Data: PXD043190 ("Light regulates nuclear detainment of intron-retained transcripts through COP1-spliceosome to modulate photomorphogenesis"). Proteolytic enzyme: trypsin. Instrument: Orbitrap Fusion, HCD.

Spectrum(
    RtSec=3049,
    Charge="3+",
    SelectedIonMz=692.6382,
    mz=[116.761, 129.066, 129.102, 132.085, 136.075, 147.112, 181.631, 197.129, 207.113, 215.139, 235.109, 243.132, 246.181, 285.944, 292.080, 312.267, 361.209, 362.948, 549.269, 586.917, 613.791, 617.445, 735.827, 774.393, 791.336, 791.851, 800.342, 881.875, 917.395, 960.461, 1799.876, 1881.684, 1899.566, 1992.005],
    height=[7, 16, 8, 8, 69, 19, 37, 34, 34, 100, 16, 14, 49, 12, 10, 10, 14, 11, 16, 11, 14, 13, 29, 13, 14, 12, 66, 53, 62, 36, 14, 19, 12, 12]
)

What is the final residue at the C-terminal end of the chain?
Residue: lysine (K).

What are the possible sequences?
1. EIAYEEDEHGEGDQLDVK (confidence 0.99)

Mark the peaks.
215.139 is a2 | 136.075 is Y immonium | 800.342 is y14 2+ | 917.395 is y16 2+ | 881.875 is y15 2+ | 246.181 is y2 | 960.461 is y9 | 207.113 is int AY-CO | 735.827 is y13 2+ | 147.112 is y1 | 235.109 is int AY | 549.269 is y10 2+ | 361.209 is y3 | 243.132 is b2 | 791.336 is y14-H2O 2+ | 613.791 is y11 2+ | 774.393 is y7 | 129.102 is y1-H2O

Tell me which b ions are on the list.
b2.

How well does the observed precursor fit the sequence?
With a calculated m/z of 692.6395, the error comes to -1.9 ppm.

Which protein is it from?
BEACH domain-containing protein C2 (BCHC2, F4IG73), residues 2081 to 2098 (shared; other genes: 3).

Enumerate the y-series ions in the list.
y1, y2, y3, y7, y9, y10, y11, y13, y14, y15 and y16.